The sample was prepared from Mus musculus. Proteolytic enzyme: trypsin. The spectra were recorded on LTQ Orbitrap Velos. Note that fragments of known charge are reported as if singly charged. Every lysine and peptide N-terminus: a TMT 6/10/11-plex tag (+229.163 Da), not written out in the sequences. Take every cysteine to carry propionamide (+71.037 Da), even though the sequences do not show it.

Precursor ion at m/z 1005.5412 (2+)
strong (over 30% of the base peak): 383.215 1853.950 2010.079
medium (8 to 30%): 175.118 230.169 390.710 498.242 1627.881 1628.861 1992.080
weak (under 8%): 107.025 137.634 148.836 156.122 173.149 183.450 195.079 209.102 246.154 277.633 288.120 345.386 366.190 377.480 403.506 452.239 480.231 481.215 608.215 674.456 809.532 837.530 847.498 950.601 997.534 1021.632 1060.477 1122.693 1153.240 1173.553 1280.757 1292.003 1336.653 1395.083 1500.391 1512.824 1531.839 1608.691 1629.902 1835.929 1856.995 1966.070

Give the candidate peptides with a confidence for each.
SKYLATASTMDHAR
P(correct): 0.99

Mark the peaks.
383.215 y3, 2010.079 p, 230.169 cleaved tag, 1627.881 b11, 175.118 y1, 498.242 y4, 366.190 y3-17, 837.530 b3, 674.456 b2, 1021.632 b5, 1280.757 b8, 1512.824 b10, 1336.653 y12, 481.215 y4-17, 246.154 y2, 950.601 b4, 809.532 a3, 1122.693 b6, 480.231 y4-18, 209.102 int HA, 1060.477 y10, 1173.553 y11

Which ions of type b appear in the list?
b2, b3, b4, b5, b6, b8, b10 and b11.

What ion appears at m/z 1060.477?
Ion y10 is the peak at m/z 1060.477: the last 10 residues (ATASTMDHAR), charge 1+.

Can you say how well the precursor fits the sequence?
The deviation from the calculated m/z of 1005.5458 is -4.5 ppm.

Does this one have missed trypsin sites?
Yes, 1; the enzyme did not cut after K2.